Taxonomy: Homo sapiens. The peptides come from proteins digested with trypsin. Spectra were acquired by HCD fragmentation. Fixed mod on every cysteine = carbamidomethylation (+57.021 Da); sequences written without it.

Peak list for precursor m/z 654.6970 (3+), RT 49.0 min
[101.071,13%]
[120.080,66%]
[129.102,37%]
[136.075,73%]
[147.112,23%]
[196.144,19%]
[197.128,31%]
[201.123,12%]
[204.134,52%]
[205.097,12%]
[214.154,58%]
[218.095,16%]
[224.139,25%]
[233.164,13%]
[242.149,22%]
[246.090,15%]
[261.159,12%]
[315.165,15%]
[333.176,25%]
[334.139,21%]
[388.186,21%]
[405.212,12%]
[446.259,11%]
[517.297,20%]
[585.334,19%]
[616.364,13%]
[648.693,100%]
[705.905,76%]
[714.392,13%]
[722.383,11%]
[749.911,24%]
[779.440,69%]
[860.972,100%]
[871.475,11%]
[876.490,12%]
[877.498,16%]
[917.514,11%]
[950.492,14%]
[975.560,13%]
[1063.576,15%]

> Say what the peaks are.
a1 at 101.07; F immonium at 120.08; y1-H2O at 129.10; Y immonium at 136.08; y1 at 147.11; y2 at 204.13; a2 at 214.15; b2-H2O at 224.14; internal FL-CO at 233.16; b2 at 242.15; internal FL at 261.16; y3-H2O at 315.17; y3 at 333.18; b3-NH3 at 388.19; b3 at 405.21; y4 at 446.26; y5 at 517.30; y11^2 at 585.33; y6 at 616.36; precursor-H2O^3 at 648.69; y13^2 at 705.91; b12-H2O^2 at 714.39; b13-H2O^2 at 749.91; y14^2 at 779.44; y15^2 at 860.97; y16^2 at 917.51

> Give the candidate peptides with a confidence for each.
QLYFLQRPSNVVAIEGK
Probability: 99%

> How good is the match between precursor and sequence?
Theoretical m/z 654.6984; mass error -2.2 ppm.

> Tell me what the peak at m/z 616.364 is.
Peak at m/z 616.364, assigned y6: the last 6 residues (VAIEGK), charge 1+.

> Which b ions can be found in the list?
b2 and b3.

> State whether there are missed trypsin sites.
None present.